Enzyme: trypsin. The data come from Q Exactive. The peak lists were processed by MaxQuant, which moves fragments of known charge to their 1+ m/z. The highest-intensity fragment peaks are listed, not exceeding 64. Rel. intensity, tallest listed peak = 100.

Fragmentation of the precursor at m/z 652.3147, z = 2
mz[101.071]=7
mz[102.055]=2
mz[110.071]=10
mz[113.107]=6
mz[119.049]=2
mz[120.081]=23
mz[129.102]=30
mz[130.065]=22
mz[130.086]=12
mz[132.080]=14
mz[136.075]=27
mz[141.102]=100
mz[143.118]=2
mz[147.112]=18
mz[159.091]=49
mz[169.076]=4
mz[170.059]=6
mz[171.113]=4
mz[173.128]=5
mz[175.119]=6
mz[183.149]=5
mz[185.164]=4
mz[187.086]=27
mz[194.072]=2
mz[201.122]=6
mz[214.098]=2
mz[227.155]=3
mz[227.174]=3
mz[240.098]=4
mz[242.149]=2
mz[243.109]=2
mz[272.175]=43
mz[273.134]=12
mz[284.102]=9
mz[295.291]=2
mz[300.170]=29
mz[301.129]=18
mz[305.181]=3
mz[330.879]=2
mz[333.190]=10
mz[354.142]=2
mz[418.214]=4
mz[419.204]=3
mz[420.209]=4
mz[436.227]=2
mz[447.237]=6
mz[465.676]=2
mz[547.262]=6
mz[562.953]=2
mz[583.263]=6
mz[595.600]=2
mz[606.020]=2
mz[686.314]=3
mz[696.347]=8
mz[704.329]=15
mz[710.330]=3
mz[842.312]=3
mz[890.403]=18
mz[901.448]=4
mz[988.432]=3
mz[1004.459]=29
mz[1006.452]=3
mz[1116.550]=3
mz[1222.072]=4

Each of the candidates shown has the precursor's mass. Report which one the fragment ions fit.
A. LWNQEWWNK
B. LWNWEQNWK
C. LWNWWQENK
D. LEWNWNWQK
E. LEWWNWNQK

It is B, LWNWEQNWK.

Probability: 0.98
Peak annotations:
* 101.07 = Q immonium
* 102.06 = E immonium
* 129.10 = y1-18
* 130.09 = y1-17
* 147.11 = y1
* 159.09 = W immonium
* 272.18 = a2
* 300.17 = b2
* 333.19 = y2
* 447.24 = y3
* 583.26 = b4-17
* 686.31 = y5-18
* 704.33 = y5
* 890.40 = y6
* 1004.46 = y7